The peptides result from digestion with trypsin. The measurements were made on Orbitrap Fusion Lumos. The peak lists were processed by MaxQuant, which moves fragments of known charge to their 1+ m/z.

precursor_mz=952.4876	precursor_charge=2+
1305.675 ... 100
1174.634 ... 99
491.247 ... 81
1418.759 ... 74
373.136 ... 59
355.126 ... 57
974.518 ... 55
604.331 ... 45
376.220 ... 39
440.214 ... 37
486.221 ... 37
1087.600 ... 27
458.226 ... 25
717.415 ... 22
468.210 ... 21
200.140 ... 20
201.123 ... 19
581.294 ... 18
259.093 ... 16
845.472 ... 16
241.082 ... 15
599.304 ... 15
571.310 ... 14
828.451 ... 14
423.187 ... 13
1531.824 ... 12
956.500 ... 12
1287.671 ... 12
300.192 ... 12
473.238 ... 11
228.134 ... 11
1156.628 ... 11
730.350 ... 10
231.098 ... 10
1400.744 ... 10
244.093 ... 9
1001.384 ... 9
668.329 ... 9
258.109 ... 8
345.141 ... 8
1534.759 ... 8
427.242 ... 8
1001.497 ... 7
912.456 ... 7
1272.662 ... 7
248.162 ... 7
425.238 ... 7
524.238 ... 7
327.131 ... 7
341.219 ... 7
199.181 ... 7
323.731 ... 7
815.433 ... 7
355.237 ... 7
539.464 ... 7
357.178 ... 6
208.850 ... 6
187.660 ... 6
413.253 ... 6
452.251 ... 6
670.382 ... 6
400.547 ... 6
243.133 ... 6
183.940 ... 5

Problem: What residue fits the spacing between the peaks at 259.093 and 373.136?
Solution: Measured gap 114.043 versus residue mass 114.043: a match to asparagine (N).

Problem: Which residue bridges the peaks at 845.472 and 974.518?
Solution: The gap equals 129.046 and corresponds to glutamate (E), which has a residue mass of 129.043.

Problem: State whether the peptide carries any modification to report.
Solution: Yep: deamidation on N13.

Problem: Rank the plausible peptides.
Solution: EENILMSIEQLLN(deam)GATK (0.99)

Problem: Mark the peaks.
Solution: 1305.675 y12 | 1174.634 y11 | 491.247 y5 | 1418.759 y13 | 373.136 b3 | 355.126 b3-18 | 974.518 y9 | 604.331 y6 | 376.220 y4 | 486.221 b4 | 1087.600 y10 | 458.226 a4 | 717.415 y7 | 468.210 b4-18 | 200.140 int NI-28 | 201.123 int SI | 581.294 b5-18 | 259.093 b2 | 845.472 y8 | 241.082 b2-18 | 599.304 b5 | 571.310 a5 | 828.451 y8-17 | 956.500 y9-18 | 1287.671 y12-18 | 473.238 y5-18 | 228.134 int NI | 1156.628 y11-18 | 730.350 b6 | 231.098 a2 | 1400.744 y13-18 | 244.093 int EN | 258.109 int EQ | 345.141 a3 | 912.456 b8-18 | 248.162 y2 | 341.219 int NIL | 355.237 int QLL | 357.178 int ENI | 243.133 int IE